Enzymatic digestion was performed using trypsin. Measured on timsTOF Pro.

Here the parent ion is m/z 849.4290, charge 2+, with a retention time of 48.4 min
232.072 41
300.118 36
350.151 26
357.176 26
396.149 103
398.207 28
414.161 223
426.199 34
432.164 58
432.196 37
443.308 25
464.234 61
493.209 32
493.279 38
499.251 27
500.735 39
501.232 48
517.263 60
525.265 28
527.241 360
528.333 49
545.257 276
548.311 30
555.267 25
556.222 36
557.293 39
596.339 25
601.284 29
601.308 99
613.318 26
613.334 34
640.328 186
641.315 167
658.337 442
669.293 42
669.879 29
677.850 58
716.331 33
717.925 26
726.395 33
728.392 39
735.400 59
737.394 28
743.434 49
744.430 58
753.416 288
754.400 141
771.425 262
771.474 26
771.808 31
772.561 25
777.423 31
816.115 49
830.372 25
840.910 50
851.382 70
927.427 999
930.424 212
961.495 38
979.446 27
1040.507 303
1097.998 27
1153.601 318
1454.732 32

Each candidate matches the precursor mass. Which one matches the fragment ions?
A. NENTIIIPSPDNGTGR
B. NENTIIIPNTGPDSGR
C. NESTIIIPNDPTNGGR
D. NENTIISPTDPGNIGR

C fits best.

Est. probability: 99%
What each peak is: b4-H2O 414.161; b4 432.164; a5 517.263; b5-H2O 527.241; b5 545.257; y6 601.308; b6-H2O 640.328; b6-NH3 641.315; b6 658.337; y7 716.331; b7-H2O 753.416; b7-NH3 754.400; b7 771.425; y8 830.372; parent-NH3++ 840.910; y9 927.427; y10 1040.507; y11 1153.601; y14 1454.732